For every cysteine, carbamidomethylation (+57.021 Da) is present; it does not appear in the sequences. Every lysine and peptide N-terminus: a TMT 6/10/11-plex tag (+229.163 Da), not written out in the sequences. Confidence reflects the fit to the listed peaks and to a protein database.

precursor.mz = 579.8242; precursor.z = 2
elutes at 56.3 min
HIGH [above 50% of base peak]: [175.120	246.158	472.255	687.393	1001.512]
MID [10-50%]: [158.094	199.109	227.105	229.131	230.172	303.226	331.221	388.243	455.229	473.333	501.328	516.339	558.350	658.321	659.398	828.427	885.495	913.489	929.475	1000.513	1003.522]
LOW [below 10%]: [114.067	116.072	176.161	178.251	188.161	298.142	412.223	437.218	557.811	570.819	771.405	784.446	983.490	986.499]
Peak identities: 175.120 -> y1, 246.158 -> y2, 472.255 -> y4, 658.321 -> y6, 771.405 -> y7, 828.427 -> y8, 331.221 -> b1, 388.243 -> b2, 501.328 -> b3, 558.350 -> b4, 687.393 -> b5, 784.446 -> b6, 913.489 -> b7, 158.094 -> y1-NH3, 229.131 -> y2-NH3, 455.229 -> y4-NH3, 303.226 -> a1, 473.333 -> a3, 659.398 -> a5, 885.495 -> a7, 570.819 -> parent-H2O++, 199.109 -> int. EP-CO, 227.105 -> int. EP, 298.142 -> int. PEA, 230.172 -> whole tag
Candidates:
1. TGLGEPEAR 0.99
Chemical formula: C46[13C]4H84N13[15N]O17
Theoretical neutral mass: 1157.6243 Da
Explained intensity: 75%
From protein: FAD-dependent pyridine nucleotide-disulphide oxidoreductase (Dhaf_0250, B8G0P9)
Protein's organism: Desulfitobacterium hafniense
Measured neutral mass: 1157.634 Da
Residues whose order the peaks leave open: none

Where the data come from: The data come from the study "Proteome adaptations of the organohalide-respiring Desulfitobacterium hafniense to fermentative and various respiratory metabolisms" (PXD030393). In terms of species, the sample is from Desulfitobacterium hafniense DCB-2. Sample details: strain: DCB-2; material: cells; extract: OFF-Gel peptide fraction; fraction: 01. Digestion of the proteins employed trypsin. Fragment spectra were generated by HCD and measured on Orbitrap Fusion Lumos.